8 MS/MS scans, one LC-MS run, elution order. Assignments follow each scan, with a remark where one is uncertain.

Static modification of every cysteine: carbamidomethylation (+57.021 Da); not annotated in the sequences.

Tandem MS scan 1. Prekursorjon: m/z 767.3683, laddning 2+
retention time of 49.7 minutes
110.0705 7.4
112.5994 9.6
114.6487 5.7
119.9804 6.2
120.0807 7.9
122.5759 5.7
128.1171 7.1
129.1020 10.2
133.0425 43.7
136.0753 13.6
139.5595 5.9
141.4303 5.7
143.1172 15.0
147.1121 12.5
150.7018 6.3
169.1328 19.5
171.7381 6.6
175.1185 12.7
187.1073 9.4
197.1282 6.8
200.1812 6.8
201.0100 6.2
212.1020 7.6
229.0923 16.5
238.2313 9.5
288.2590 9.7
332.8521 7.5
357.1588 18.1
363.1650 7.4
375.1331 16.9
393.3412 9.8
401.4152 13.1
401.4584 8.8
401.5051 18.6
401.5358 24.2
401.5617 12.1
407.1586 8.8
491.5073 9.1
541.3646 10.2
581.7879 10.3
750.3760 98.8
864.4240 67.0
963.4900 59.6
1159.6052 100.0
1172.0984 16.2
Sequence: VDCPVVNPFSSGQK
ID confidence: fairly confident
Also possible: none
Formula: C66H104N18O22S
Explained intensity: 60%
From protein: Putative pdz domain containing protein (G4VC85)
Residues: 113-126
Species: Schistosoma mansoni
Order not shown by the fragments: V1-C3, P4-V5, P8-Q13
Marked peaks:
110.0705 7.4 = none
112.5994 9.6 = none
114.6487 5.7 = none
119.9804 6.2 = none
120.0807 7.9 = immonium F
122.5759 5.7 = none
128.1171 7.1 = none
129.1020 10.2 = y1-H2O
133.0425 43.7 = immonium C(cam)
136.0753 13.6 = none
139.5595 5.9 = none
141.4303 5.7 = none
143.1172 15.0 = none
147.1121 12.5 = y1
150.7018 6.3 = none
169.1328 19.5 = PV-CO internal
171.7381 6.6 = none
175.1185 12.7 = none
187.1073 9.4 = a2
197.1282 6.8 = PV internal
200.1812 6.8 = none
201.0100 6.2 = none
212.1020 7.6 = NP internal
229.0923 16.5 = none
238.2313 9.5 = none
288.2590 9.7 = none
332.8521 7.5 = none
357.1588 18.1 = CPV internal
363.1650 7.4 = none
375.1331 16.9 = b3
393.3412 9.8 = none
401.4152 13.1 = none
401.4584 8.8 = none
401.5051 18.6 = none
401.5358 24.2 = none
401.5617 12.1 = none
407.1586 8.8 = none
491.5073 9.1 = none
541.3646 10.2 = none
581.7879 10.3 = none
750.3760 98.8 = y7
864.4240 67.0 = y8
963.4900 59.6 = y9
1159.6052 100.0 = y11
1172.0984 16.2 = none

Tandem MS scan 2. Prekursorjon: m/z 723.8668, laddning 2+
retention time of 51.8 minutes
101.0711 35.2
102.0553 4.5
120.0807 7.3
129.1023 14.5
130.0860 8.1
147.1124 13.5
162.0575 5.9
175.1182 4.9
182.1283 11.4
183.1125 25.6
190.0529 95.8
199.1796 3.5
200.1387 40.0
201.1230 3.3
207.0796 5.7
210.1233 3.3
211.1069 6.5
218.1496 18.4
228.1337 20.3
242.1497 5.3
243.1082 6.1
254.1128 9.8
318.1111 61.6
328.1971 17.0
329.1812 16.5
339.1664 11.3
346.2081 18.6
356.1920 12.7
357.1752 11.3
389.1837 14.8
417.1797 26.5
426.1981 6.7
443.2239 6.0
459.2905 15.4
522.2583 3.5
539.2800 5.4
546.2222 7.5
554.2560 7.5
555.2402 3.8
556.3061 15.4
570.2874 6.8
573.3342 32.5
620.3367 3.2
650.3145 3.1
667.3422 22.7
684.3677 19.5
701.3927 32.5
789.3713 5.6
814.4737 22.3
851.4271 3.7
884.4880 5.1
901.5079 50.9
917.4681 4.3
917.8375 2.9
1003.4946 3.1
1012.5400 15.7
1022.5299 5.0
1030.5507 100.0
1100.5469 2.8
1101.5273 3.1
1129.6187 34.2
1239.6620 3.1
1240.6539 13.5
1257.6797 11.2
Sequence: [+42.0106]-M[+15.9949]QVESLQNLQAK
ID confidence: confident
Also possible: none
Formula: C60H103N17O22S
Explained intensity: 85%
Order not shown by the fragments: none
Marked peaks:
101.0711 35.2 = immonium Q
102.0553 4.5 = immonium E
120.0807 7.3 = none
129.1023 14.5 = y1-H2O
130.0860 8.1 = y1-NH3
147.1124 13.5 = y1
162.0575 5.9 = a1
175.1182 4.9 = none
182.1283 11.4 = none
183.1125 25.6 = none
190.0529 95.8 = b1
199.1796 3.5 = none
200.1387 40.0 = y2-H2O
201.1230 3.3 = y2-NH3
207.0796 5.7 = none
210.1233 3.3 = none
211.1069 6.5 = none
218.1496 18.4 = y2
228.1337 20.3 = QV internal
242.1497 5.3 = LQ internal
243.1082 6.1 = QN internal
254.1128 9.8 = b2-CH4SO
318.1111 61.6 = b2
328.1971 17.0 = y3-H2O
329.1812 16.5 = y3-NH3
339.1664 11.3 = QVE-H2O internal
346.2081 18.6 = y3
356.1920 12.7 = LQN internal
357.1752 11.3 = QVE internal
389.1837 14.8 = a3
417.1797 26.5 = b3
426.1981 6.7 = none
443.2239 6.0 = SLQN internal
459.2905 15.4 = y4
522.2583 3.5 = none
539.2800 5.4 = none
546.2222 7.5 = b4
554.2560 7.5 = none
555.2402 3.8 = none
556.3061 15.4 = y5-NH3
570.2874 6.8 = none
573.3342 32.5 = y5
620.3367 3.2 = y11-H2O 2+
650.3145 3.1 = none
667.3422 22.7 = none
684.3677 19.5 = y6-NH3
701.3927 32.5 = y6
789.3713 5.6 = none
814.4737 22.3 = y7
851.4271 3.7 = none
884.4880 5.1 = y8-NH3
901.5079 50.9 = y8
917.4681 4.3 = none
917.8375 2.9 = none
1003.4946 3.1 = none
1012.5400 15.7 = y9-H2O
1022.5299 5.0 = none
1030.5507 100.0 = y9
1100.5469 2.8 = none
1101.5273 3.1 = b9
1129.6187 34.2 = y10
1239.6620 3.1 = y11-H2O
1240.6539 13.5 = y11-NH3
1257.6797 11.2 = y11

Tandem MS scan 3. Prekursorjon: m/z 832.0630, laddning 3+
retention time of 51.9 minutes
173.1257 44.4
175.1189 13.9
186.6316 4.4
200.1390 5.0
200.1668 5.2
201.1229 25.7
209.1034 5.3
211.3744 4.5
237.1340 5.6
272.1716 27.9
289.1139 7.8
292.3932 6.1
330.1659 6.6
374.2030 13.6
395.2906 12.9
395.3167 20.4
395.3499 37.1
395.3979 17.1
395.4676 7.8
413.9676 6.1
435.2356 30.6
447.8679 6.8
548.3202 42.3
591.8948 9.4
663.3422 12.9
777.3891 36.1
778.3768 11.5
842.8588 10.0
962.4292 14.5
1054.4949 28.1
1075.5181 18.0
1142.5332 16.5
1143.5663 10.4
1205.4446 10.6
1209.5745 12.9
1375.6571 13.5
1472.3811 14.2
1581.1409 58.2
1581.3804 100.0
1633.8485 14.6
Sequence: SSNIVIVHAEDSTSNYNDIYPR
ID confidence: fairly confident
Also possible: none
Formula: C107H164N30O39
Explained intensity: 27%
From protein: Arrestin_C domain-containing protein (A0A3Q0KKE8)
Residues: 246-267
Species: Schistosoma mansoni
Order not shown by the fragments: S1-N3, I4-S14, N15-Y16
Marked peaks:
173.1257 44.4 = none
175.1189 13.9 = y1
186.6316 4.4 = none
200.1390 5.0 = none
200.1668 5.2 = none
201.1229 25.7 = none
209.1034 5.3 = none
211.3744 4.5 = none
237.1340 5.6 = none
272.1716 27.9 = y2
289.1139 7.8 = b3
292.3932 6.1 = none
330.1659 6.6 = none
374.2030 13.6 = none
395.2906 12.9 = none
395.3167 20.4 = none
395.3499 37.1 = none
395.3979 17.1 = none
395.4676 7.8 = none
413.9676 6.1 = none
435.2356 30.6 = y3
447.8679 6.8 = none
548.3202 42.3 = y4
591.8948 9.4 = none
663.3422 12.9 = y5
777.3891 36.1 = y6
778.3768 11.5 = none
842.8588 10.0 = none
962.4292 14.5 = none
1054.4949 28.1 = y8
1075.5181 18.0 = none
1142.5332 16.5 = none
1143.5663 10.4 = none
1205.4446 10.6 = none
1209.5745 12.9 = none
1375.6571 13.5 = none
1472.3811 14.2 = none
1581.1409 58.2 = none
1581.3804 100.0 = none
1633.8485 14.6 = none

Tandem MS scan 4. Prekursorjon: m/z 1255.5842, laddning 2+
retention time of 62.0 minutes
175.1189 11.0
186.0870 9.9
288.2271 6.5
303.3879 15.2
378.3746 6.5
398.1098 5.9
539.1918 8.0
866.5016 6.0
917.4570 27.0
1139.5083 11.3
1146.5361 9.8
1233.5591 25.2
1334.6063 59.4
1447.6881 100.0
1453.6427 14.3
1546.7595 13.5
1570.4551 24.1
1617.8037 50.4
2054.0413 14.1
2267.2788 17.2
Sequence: GQFTGECIAVLTSGGDAQGMNAAVR
ID confidence: fairly confident
Also possible: none
Formula: C103H168N32O37S2
Explained intensity: 70%
Order not shown by the fragments: G1-Q2, F3-I8, G14-D16, A17-V24
Marked peaks:
175.1189 11.0 = y1
186.0870 9.9 = b2
288.2271 6.5 = none
303.3879 15.2 = none
378.3746 6.5 = none
398.1098 5.9 = none
539.1918 8.0 = none
866.5016 6.0 = none
917.4570 27.0 = y9
1139.5083 11.3 = none
1146.5361 9.8 = y12
1233.5591 25.2 = y13
1334.6063 59.4 = y14
1447.6881 100.0 = y15
1453.6427 14.3 = none
1546.7595 13.5 = y16
1570.4551 24.1 = none
1617.8037 50.4 = y17
2054.0413 14.1 = none
2267.2788 17.2 = none

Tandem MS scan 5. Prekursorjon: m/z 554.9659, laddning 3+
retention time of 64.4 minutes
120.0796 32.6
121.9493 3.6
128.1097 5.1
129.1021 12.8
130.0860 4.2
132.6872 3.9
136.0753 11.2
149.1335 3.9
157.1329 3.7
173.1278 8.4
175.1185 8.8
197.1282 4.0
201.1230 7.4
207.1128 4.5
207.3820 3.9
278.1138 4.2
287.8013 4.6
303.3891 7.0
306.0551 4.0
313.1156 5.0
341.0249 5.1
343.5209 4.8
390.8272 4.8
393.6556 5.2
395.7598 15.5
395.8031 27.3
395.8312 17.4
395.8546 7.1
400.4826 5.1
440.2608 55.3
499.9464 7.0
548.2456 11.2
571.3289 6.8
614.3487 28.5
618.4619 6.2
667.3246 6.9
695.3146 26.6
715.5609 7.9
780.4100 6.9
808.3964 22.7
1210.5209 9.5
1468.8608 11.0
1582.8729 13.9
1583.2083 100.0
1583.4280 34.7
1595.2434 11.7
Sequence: [-17.0265]-QAIHDFILQPEIQK
ID confidence: fairly confident
Also possible: none
Formula: C77H119N19O22
Explained intensity: 24%
Order not shown by the fragments: Q1-D5, L8-Q9, P10-K14
Marked peaks:
120.0796 32.6 = immonium F
121.9493 3.6 = none
128.1097 5.1 = none
129.1021 12.8 = y1-H2O
130.0860 4.2 = y1-NH3
132.6872 3.9 = none
136.0753 11.2 = none
149.1335 3.9 = none
157.1329 3.7 = none
173.1278 8.4 = none
175.1185 8.8 = none
197.1282 4.0 = none
201.1230 7.4 = none
207.1128 4.5 = none
207.3820 3.9 = none
278.1138 4.2 = none
287.8013 4.6 = none
303.3891 7.0 = none
306.0551 4.0 = none
313.1156 5.0 = none
341.0249 5.1 = none
343.5209 4.8 = none
390.8272 4.8 = none
393.6556 5.2 = none
395.7598 15.5 = none
395.8031 27.3 = none
395.8312 17.4 = none
395.8546 7.1 = none
400.4826 5.1 = none
440.2608 55.3 = none
499.9464 7.0 = none
548.2456 11.2 = b5
571.3289 6.8 = none
614.3487 28.5 = y5
618.4619 6.2 = none
667.3246 6.9 = a6
695.3146 26.6 = b6
715.5609 7.9 = none
780.4100 6.9 = none
808.3964 22.7 = b7
1210.5209 9.5 = none
1468.8608 11.0 = none
1582.8729 13.9 = none
1583.2083 100.0 = none
1583.4280 34.7 = none
1595.2434 11.7 = none

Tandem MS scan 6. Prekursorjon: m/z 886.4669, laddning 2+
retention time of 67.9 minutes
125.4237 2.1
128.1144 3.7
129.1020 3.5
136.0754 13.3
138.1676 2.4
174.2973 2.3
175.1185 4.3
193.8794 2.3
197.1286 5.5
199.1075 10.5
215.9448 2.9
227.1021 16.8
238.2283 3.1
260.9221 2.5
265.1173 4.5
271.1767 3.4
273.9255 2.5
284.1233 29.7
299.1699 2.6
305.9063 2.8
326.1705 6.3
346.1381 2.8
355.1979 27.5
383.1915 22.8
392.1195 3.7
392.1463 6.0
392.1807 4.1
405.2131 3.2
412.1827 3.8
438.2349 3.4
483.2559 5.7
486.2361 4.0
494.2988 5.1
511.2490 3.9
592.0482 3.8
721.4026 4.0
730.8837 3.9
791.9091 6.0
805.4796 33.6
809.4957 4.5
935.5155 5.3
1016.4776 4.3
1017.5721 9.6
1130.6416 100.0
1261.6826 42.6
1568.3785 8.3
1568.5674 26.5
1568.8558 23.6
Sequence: GAPEGVMPVEPLTYLAK
ID confidence: fairly confident
Also possible: none
Formula: C81H130N18O24S
Explained intensity: 62%
Order not shown by the fragments: G1-G5, P8-E10, P11-T13, Y14-K17
Marked peaks:
125.4237 2.1 = none
128.1144 3.7 = none
129.1020 3.5 = y1-H2O
136.0754 13.3 = immonium Y
138.1676 2.4 = none
174.2973 2.3 = none
175.1185 4.3 = none
193.8794 2.3 = none
197.1286 5.5 = PV internal
199.1075 10.5 = PE-CO internal
215.9448 2.9 = none
227.1021 16.8 = PE internal
238.2283 3.1 = none
260.9221 2.5 = none
265.1173 4.5 = TY internal
271.1767 3.4 = none
273.9255 2.5 = none
284.1233 29.7 = PEG internal
299.1699 2.6 = none
305.9063 2.8 = none
326.1705 6.3 = PVE internal
346.1381 2.8 = none
355.1979 27.5 = none
383.1915 22.8 = PEGV internal
392.1195 3.7 = none
392.1463 6.0 = none
392.1807 4.1 = none
405.2131 3.2 = none
412.1827 3.8 = b5
438.2349 3.4 = none
483.2559 5.7 = a6
486.2361 4.0 = none
494.2988 5.1 = y4
511.2490 3.9 = b6
592.0482 3.8 = none
721.4026 4.0 = none
730.8837 3.9 = none
791.9091 6.0 = none
805.4796 33.6 = y7
809.4957 4.5 = none
935.5155 5.3 = none
1016.4776 4.3 = none
1017.5721 9.6 = none
1130.6416 100.0 = y10
1261.6826 42.6 = y11
1568.3785 8.3 = none
1568.5674 26.5 = none
1568.8558 23.6 = none

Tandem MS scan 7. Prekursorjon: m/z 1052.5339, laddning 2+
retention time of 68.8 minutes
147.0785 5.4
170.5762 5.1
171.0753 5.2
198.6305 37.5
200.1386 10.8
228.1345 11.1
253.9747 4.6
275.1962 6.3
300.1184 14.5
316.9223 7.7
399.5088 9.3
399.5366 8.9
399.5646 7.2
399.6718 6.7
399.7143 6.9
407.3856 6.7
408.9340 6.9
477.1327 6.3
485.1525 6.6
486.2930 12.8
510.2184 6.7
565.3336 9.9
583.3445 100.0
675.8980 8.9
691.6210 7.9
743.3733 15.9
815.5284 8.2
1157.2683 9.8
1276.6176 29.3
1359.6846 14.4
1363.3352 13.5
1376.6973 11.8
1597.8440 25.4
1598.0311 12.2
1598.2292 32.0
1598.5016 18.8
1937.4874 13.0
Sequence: STELNLAVLEYQCPPELK
ID confidence: tentative
Also possible: none
Marked peaks:
147.0785 5.4 = none
170.5762 5.1 = none
171.0753 5.2 = b2-H2O
198.6305 37.5 = none
200.1386 10.8 = none
228.1345 11.1 = none
253.9747 4.6 = none
275.1962 6.3 = none
300.1184 14.5 = b3-H2O
316.9223 7.7 = none
399.5088 9.3 = none
399.5366 8.9 = none
399.5646 7.2 = none
399.6718 6.7 = none
399.7143 6.9 = none
407.3856 6.7 = none
408.9340 6.9 = none
477.1327 6.3 = none
485.1525 6.6 = none
486.2930 12.8 = y4
510.2184 6.7 = none
565.3336 9.9 = y5-H2O
583.3445 100.0 = y5
675.8980 8.9 = none
691.6210 7.9 = none
743.3733 15.9 = y6
815.5284 8.2 = none
1157.2683 9.8 = none
1276.6176 29.3 = y10
1359.6846 14.4 = none
1363.3352 13.5 = none
1376.6973 11.8 = none
1597.8440 25.4 = none
1598.0311 12.2 = none
1598.2292 32.0 = none
1598.5016 18.8 = none
1937.4874 13.0 = none

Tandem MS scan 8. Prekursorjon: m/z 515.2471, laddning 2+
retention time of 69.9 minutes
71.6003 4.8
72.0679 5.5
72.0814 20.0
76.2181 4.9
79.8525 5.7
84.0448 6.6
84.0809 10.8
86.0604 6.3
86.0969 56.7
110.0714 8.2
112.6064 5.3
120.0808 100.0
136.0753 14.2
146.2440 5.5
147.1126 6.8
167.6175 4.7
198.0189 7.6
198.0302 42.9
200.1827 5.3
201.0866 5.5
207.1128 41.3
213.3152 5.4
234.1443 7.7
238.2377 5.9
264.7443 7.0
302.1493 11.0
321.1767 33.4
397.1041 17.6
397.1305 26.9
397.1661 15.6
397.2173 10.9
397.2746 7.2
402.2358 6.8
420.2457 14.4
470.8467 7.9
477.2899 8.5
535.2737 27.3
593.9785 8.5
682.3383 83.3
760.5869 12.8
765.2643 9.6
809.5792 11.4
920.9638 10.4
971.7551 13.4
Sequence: [+42.0106]-ASFFDVSSK
ID confidence: confident
Also possible: none
Formula: C47H68N10O16
Explained intensity: 44%
From protein: Coatomer subunit gamma (G4V6J3)
Residues: 2-10
Species: Schistosoma mansoni
Order not shown by the fragments: A1-S2
Marked peaks:
71.6003 4.8 = none
72.0679 5.5 = none
72.0814 20.0 = immonium V
76.2181 4.9 = none
79.8525 5.7 = none
84.0448 6.6 = none
84.0809 10.8 = immonium K-NH3
86.0604 6.3 = a1
86.0969 56.7 = none
110.0714 8.2 = none
112.6064 5.3 = none
120.0808 100.0 = immonium F
136.0753 14.2 = none
146.2440 5.5 = none
147.1126 6.8 = y1
167.6175 4.7 = none
198.0189 7.6 = none
198.0302 42.9 = none
200.1827 5.3 = none
201.0866 5.5 = b2
207.1128 41.3 = none
213.3152 5.4 = none
234.1443 7.7 = y2
238.2377 5.9 = none
264.7443 7.0 = none
302.1493 11.0 = none
321.1767 33.4 = y3
397.1041 17.6 = none
397.1305 26.9 = none
397.1661 15.6 = none
397.2173 10.9 = none
397.2746 7.2 = none
402.2358 6.8 = y4-H2O
420.2457 14.4 = y4
470.8467 7.9 = none
477.2899 8.5 = none
535.2737 27.3 = y5
593.9785 8.5 = none
682.3383 83.3 = y6
760.5869 12.8 = none
765.2643 9.6 = none
809.5792 11.4 = none
920.9638 10.4 = none
971.7551 13.4 = none

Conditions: The sample originates from Schistosoma mansoni. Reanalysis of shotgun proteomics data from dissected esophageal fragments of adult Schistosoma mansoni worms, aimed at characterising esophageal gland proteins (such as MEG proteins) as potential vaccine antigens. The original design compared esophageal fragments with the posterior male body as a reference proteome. Sample conditions: material: esophageal fragment of adult worm; time: adult, 45 days after mouse infection. The proteins underwent trypsin digestion. The data come from Q Exactive HF.